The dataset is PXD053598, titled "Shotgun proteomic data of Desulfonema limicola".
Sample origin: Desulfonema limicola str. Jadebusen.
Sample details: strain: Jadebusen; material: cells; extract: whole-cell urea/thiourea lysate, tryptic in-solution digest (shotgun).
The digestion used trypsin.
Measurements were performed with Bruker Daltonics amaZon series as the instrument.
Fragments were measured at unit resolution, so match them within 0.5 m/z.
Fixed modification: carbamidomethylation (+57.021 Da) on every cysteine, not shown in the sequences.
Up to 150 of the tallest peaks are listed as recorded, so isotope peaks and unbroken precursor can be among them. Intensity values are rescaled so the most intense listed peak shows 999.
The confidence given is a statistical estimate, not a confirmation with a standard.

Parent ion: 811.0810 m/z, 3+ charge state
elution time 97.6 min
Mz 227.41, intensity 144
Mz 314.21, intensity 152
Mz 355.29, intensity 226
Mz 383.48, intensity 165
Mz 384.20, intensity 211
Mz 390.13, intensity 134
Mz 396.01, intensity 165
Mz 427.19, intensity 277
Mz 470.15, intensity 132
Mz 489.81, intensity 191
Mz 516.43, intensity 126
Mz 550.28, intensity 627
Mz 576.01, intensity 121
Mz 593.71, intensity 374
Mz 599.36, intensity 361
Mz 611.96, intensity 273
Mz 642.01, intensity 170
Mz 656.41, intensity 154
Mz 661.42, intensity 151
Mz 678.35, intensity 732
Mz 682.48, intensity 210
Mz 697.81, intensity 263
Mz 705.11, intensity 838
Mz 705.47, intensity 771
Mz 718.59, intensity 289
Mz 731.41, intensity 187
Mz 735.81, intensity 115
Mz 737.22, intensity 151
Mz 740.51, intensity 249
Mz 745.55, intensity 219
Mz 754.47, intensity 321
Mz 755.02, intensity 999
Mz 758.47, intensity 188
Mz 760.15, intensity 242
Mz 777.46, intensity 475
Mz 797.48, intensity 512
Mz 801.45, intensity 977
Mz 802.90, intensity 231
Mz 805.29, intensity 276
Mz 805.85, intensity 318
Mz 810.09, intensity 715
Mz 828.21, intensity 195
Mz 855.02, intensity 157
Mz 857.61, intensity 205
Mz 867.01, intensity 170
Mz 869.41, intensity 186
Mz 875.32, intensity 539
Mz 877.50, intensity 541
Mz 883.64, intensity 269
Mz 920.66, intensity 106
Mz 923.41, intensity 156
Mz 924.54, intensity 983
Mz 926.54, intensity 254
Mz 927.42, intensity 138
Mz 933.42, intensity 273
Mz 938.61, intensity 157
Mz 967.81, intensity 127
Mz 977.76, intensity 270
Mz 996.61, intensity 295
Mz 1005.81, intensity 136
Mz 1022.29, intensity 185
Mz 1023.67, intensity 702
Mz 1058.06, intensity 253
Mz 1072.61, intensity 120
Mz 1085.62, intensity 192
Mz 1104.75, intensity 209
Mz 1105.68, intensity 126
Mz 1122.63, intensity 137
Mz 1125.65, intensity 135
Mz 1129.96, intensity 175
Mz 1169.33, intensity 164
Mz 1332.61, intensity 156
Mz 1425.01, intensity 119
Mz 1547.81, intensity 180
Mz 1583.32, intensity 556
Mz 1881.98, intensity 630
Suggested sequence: IIRPSDDKAPESVVFVQCAGSR [99%]
Formula: C104H171N31O34S
Matched intensity: 40%
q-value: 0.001
From protein: Quinone interacting membrane bound oxidoreductase, subunit A (qmoA, A0A975GFN5)
Position in protein: 237-258
Ions assigned:
m/z 355.29: a3
m/z 383.48: b3
m/z 390.13: y4
m/z 550.28: y5
m/z 611.96: b11 2+
m/z 678.35: y6
m/z 682.48: b6
m/z 705.11: b13 2+
m/z 718.59: y13 2+
m/z 735.81: y20 3+
m/z 777.46: y7
m/z 797.48: b7
m/z 805.29: precursor-H2O 3+
m/z 828.21: b15 2+
m/z 875.32: y16 2+
m/z 877.50: b16 2+
m/z 924.54: y8
m/z 996.61: b9
m/z 1023.67: y9
m/z 1085.62: b20 2+
m/z 1122.63: y10
m/z 1881.98: b17